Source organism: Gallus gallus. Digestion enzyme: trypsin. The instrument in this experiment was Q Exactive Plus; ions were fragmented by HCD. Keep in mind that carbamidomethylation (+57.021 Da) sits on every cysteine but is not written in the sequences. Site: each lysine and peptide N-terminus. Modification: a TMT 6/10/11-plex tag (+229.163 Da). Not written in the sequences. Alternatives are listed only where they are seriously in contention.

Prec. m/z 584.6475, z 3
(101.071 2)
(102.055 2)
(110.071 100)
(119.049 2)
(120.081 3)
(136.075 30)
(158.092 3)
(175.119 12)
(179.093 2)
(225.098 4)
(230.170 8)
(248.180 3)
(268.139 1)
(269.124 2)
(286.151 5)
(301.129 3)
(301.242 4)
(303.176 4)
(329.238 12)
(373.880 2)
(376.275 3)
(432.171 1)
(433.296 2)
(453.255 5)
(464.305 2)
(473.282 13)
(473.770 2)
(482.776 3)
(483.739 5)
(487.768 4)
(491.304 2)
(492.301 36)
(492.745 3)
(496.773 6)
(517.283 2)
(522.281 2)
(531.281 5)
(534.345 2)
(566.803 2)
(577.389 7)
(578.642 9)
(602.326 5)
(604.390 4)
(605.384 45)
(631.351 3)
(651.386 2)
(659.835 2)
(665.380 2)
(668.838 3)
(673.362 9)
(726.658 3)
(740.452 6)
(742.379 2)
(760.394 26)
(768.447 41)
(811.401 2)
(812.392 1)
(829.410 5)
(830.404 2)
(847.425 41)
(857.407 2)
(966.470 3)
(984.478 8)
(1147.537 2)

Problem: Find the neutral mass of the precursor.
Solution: Multiplying (m/z − 1.00728) by 3 gives a neutral mass of 1750.921 Da.

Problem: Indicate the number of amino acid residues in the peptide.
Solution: It contains 13 residues.

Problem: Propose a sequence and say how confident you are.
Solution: VYIYHSSAEGLQR
Posterior probability: 99%

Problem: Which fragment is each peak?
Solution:
175.119: y1
303.176: y2
473.282: y4
602.326: y5
673.362: y6
760.394: y7
847.425: y8
984.478: y9
492.745: y9(2+)
1147.537: y10
329.238: b1
492.301: b2
605.384: b3
768.447: b4
453.255: b5(2+)
496.773: b6(2+)
668.838: b10(2+)
158.092: y1-NH3
286.151: y2-NH3
742.379: y7-H2O
829.410: y8-H2O
830.404: y8-NH3
966.470: y9-H2O
483.739: y9-H2O(2+)
487.768: b6-H2O(2+)
531.281: b7-H2O(2+)
566.803: b8-H2O(2+)
659.835: b10-H2O(2+)
301.242: a1
464.305: a2
577.389: a3
740.452: a4
578.642: p-H2O(3+)
225.098: internal HS
301.129: internal YH
101.071: Imm-Q
102.055: Imm-E
110.071: Imm-H
136.075: Imm-Y
230.170: whole tag

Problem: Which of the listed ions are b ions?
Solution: b1, b2, b3, b4, b5, b6 and b10.

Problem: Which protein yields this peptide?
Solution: Integrin subunit alpha 3 (ITGA3, A0A8V1A4I5), residues 384 to 396 (not unique: other genes encoding it, 1).

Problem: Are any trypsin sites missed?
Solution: Count: 0.

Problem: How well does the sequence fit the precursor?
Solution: Theoretical m/z = 584.6475, thus error = +0.1 ppm.